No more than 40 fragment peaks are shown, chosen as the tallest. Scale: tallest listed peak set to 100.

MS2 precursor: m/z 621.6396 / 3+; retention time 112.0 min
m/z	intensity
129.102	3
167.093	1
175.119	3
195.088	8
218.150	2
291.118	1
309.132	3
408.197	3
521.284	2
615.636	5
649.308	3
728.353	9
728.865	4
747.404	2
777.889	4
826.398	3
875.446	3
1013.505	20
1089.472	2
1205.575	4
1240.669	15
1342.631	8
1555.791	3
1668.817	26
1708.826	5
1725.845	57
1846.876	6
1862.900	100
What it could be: {"HGNVIHVGERDC(cam)SVQR": "99%"}
Formula: C75H123N29O25S
Calculated monoisotopic mass: 1861.8966 Da
Precursor error: +0.2 ppm
Share of listed intensity explained: 81%
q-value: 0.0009
Measured neutral mass: 1861.897 Da
Marked peaks:
| m/z | ion |
|---|---|
| 1862.900 | precursor |
| 1725.845 | y15 |
| 1668.817 | y14 |
| 728.353 | y12 2+ |
| 195.088 | b2 |
| 1342.631 | y11 |
| 1708.826 | y15-NH3 |
| 615.636 | precursor-H2O 3+ |
| 777.889 | y13 2+ |
| 1205.575 | y10 |
| 826.398 | y14-NH3 2+ |
| 649.308 | y5 |
| 408.197 | b4 |
| 175.119 | y1 |
| 309.132 | b3 |
| 521.284 | b5 |
| 1089.472 | y9-NH3 |
| 291.118 | b3-H2O |
| 167.093 | a2 |

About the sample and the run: Digestion of the proteins employed trypsin.